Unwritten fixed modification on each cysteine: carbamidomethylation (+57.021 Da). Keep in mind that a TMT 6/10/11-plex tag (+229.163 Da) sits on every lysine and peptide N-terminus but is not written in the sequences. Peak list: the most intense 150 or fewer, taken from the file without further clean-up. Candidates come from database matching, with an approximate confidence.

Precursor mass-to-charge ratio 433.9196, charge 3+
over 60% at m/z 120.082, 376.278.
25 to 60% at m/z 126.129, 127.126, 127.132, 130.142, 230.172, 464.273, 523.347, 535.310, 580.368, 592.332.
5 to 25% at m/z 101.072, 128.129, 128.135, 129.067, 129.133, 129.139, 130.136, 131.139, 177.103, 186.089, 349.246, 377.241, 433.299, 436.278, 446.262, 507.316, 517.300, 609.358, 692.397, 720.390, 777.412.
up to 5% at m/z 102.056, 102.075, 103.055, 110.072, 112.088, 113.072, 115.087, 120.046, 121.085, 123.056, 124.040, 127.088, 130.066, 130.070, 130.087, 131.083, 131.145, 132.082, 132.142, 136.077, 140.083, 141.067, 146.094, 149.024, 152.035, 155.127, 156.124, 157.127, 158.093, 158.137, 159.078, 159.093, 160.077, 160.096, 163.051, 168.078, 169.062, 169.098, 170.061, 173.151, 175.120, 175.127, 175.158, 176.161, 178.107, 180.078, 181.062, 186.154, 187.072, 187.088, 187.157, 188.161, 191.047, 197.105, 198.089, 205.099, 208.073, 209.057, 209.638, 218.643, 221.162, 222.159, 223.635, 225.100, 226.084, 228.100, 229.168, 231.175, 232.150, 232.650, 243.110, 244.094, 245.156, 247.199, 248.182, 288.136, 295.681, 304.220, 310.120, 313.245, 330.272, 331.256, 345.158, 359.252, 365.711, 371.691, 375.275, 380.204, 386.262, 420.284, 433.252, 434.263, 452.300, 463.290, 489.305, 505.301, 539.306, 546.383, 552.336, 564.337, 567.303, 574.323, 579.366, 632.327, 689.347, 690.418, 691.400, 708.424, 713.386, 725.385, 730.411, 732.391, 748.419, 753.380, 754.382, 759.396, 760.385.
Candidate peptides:
  FSAGQGFK [99%]
PTMs: only the fixed ones
Monoisotopic mass: 1298.7389 Da
Matched intensity: 86%
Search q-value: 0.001
Protein match: DNA-binding protein HU family (hupB3, Q0K1U9)
Precursor neutral mass: 1298.737 Da
Order taken from the database: none
Identified fragments:
376.278,y1
523.347,y2
580.368,y3
708.424,y4
377.241,b1
464.273,b2
535.310,b3
592.332,b4
720.390,b5
777.412,b6
359.252,y1-NH3
690.418,y4-H2O
691.400,y4-NH3
748.419,y5-NH3
446.262,b2-H2O
517.300,b3-H2O
574.323,b4-H2O
759.396,b6-H2O
760.385,b6-NH3
349.246,a1
436.278,a2
507.316,a3
564.337,a4
692.397,a5
129.067,internal AG
131.083,internal SA-CO
141.067,internal SA-H2O
158.093,internal GQ-CO
159.078,internal SA
177.103,internal GF-CO
186.089,internal GQ
205.099,internal GF
243.110,internal GQG
101.072,imm(Q)
120.082,imm(F)
230.172,whole tag
126.129,reporter ion
127.126,reporter ion
127.132,reporter ion
128.129,reporter ion
128.135,reporter ion
129.133,reporter ion
129.139,reporter ion
130.136,reporter ion
130.142,reporter ion
131.139,reporter ion
131.145,reporter ion
102.075,imm(Q) iso1
121.085,imm(F) iso1
132.142,reporter ion iso1
178.107,internal GF-CO iso1
231.175,whole tag iso1

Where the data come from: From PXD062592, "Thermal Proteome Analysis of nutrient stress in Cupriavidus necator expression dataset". Source organism: Cupriavidus necator H16. Cells lysed in urea or heated over a 30–100 °C gradient then lysed; tryptic digestion, TMT-10plex labelling for thermal profiling; nano-LC C18, 300 min gradient; Q Exactive positive mode, top-12 DDA HCD; MaxQuant search. Conditions of this sample: strain: H16; material: cells. Protease: trypsin. The measurements were made on Q Exactive. Processing: isotope clusters collapsed and converted to charge 1; other peaks left as measured.